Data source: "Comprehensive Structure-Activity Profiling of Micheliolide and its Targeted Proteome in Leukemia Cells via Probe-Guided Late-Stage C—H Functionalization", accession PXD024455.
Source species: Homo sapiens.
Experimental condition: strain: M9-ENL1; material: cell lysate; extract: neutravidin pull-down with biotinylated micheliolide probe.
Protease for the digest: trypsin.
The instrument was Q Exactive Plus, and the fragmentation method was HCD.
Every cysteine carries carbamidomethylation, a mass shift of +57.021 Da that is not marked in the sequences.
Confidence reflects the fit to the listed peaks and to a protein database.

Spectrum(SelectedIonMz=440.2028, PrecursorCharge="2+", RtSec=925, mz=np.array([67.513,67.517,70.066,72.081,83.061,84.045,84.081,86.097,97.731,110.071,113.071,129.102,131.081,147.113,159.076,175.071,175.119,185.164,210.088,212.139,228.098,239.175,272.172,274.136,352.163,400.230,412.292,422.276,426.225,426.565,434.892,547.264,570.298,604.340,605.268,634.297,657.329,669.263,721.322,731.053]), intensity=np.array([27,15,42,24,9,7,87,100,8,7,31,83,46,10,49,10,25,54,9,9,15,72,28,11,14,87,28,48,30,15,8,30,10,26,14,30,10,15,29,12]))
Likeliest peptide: ASSSM(+15.99)GAPR (secure)
PTMs: oxidation on M5 | Mass error: -0.6 ppm | Explained intensity: 34% | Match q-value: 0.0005 | Organism: Homo sapiens
Annotated peaks:
- imm. P, 70.066
- a(2), 131.081
- b(2), 159.076
- y(1), 175.119
- b(3)-H2O, 228.098
- y(2), 272.172
- y(5)(2+), 274.136
- y(7)-H2O(2+), 352.163
- y(4), 400.230
- y(5), 547.264
- y(6)-CH4SO, 570.298
- y(6), 634.297
- y(7)-CH4SO, 657.329